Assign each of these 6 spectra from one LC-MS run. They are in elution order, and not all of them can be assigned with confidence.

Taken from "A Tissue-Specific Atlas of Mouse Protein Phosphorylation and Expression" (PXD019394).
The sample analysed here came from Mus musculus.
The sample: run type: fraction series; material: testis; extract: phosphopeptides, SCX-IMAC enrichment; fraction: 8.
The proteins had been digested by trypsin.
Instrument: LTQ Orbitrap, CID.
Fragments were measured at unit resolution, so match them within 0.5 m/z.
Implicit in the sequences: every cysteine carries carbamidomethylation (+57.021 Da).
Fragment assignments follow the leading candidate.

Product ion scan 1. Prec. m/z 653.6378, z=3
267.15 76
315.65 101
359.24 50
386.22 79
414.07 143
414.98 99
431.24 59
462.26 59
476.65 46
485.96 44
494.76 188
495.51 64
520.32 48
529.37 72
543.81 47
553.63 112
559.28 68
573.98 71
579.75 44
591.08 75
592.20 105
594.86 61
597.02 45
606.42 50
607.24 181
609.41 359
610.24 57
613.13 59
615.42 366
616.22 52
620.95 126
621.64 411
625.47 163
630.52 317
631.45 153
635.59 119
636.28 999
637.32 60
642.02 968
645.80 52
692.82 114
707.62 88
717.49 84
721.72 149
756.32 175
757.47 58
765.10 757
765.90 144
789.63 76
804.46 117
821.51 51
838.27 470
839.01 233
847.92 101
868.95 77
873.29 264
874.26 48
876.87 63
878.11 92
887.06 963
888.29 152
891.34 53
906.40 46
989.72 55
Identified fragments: 462.26 y4 | 630.52 y6 | 315.65 y6(2+) | 717.49 y7 | 494.76 y10(2+) | 692.82 y13(2+) | 721.72 y14(2+) | 765.10 y15(2+) | 887.06 y17(2+) | 431.24 b3 | 789.63 y16-H3PO4(2+) | 878.11 y17-H2O(2+) | 804.46 y8 or b7 | 838.27 y16(2+) or y17-H3PO4(2+) | 631.45 y6 13C
Proposed peptide: WPFSGKTS(ph)PSSSPASLSR
Confidence: 65%
Other candidates: WPFSGKT(ph)SPSSSPASLSR (confidence 15%); WPFSGKTSPS(ph)SSPASLSR (confidence 10%); WPFSGKTSPSS(ph)SPASLSR (confidence 5%)

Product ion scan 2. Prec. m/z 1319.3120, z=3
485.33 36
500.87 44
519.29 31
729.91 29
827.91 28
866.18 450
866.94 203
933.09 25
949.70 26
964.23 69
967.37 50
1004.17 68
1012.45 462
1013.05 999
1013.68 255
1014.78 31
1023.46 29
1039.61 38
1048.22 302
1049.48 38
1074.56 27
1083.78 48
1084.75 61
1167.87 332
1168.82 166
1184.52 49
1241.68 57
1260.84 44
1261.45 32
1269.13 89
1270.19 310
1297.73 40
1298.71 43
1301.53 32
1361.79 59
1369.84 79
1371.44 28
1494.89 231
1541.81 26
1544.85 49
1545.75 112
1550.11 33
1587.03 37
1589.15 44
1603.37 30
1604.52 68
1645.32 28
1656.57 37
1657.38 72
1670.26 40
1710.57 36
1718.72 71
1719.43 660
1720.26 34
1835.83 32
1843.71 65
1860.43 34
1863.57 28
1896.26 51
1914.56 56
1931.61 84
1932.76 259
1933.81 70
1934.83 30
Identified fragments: no ion series assigned
Proposed peptide: no confident match

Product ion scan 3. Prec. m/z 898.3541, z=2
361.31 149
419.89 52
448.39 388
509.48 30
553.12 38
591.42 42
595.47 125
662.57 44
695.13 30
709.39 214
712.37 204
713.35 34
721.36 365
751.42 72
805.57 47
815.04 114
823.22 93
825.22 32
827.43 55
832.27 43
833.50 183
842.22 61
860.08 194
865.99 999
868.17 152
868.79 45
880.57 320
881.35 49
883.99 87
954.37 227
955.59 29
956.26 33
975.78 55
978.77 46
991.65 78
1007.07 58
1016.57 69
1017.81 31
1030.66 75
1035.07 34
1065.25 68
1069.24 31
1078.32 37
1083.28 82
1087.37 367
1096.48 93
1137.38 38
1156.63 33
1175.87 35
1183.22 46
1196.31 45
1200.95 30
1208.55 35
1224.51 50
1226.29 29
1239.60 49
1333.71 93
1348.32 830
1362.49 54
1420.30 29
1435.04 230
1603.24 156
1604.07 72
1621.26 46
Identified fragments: no ion series assigned
Proposed peptide: no peptide assigned

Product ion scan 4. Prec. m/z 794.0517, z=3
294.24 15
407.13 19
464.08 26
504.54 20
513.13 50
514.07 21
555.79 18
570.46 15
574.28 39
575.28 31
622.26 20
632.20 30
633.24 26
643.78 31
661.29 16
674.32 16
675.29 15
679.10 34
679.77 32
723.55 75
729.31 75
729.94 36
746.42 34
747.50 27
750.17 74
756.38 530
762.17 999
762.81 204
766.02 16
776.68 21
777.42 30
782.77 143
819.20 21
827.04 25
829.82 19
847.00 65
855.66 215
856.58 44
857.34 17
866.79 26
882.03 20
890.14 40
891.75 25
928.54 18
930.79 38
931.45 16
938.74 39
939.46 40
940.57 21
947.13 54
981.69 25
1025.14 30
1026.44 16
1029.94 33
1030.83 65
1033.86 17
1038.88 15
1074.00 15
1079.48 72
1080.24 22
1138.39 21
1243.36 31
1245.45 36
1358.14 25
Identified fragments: 632.20 y6 | 679.10 y13(2+) | 890.14 b17-H3PO4(2+)
Proposed peptide: HS(ph)SIS(ph)PVRLPLNSSLGAELSR
Confidence: 45%
Other candidates: HSS(ph)IS(ph)PVRLPLNSSLGAELSR (confidence 35%)

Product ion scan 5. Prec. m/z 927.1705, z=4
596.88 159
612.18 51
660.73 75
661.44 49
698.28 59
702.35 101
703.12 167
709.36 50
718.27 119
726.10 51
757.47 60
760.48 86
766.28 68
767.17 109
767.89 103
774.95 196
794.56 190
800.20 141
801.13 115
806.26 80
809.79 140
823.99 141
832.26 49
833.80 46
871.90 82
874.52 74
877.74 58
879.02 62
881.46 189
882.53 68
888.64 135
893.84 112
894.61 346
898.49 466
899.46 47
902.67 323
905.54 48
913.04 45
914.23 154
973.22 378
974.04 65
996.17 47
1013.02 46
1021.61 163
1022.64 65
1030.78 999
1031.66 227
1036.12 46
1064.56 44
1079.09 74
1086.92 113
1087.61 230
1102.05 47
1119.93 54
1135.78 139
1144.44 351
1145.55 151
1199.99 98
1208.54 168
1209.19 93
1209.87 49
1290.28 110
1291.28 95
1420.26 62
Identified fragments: 702.35 y11(2+) | 809.79 y13(2+) | 973.22 y16(2+) | 1030.78 y17(2+) | 1086.92 y18(2+) | 1144.44 y19(2+) | 806.26 y20(3+) | 698.28 b6 | 767.17 b14(2+) | 823.99 b15(2+) | 881.46 b16(2+) | 1021.61 y17-H2O(2+) | 1135.78 y19-H2O(2+) | 894.61 y23-H3PO4(3+) | 596.88 b12-H3PO4(2+) | 660.73 b13-H3PO4(2+) | 718.27 b14-H3PO4(2+) | 774.95 b15-H3PO4(2+) | 832.26 b16-H3PO4(2+) | 1208.54 b22(2+) or y20(2+) | 1290.28 b12 or b23(2+) | 902.67 precursor-H3PO4(4+)
Proposed peptide: KGS(ph)DDDGGDS(ph)PVQDIDTPEVDLYQLQVNTLRR
Confidence: 90%

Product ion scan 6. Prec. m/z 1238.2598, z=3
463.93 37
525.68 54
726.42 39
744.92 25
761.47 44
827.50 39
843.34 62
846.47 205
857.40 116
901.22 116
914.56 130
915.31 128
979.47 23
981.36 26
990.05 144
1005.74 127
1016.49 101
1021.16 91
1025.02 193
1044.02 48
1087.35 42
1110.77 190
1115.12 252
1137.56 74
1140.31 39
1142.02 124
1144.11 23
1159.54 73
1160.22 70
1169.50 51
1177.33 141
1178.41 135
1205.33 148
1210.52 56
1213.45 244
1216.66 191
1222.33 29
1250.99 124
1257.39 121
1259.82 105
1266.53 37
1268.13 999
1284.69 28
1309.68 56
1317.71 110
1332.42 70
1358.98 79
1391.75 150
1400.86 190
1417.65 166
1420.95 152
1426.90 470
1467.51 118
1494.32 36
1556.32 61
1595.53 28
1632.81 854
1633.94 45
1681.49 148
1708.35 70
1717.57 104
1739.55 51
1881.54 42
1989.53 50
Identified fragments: no ion series assigned
Proposed peptide: no peptide assigned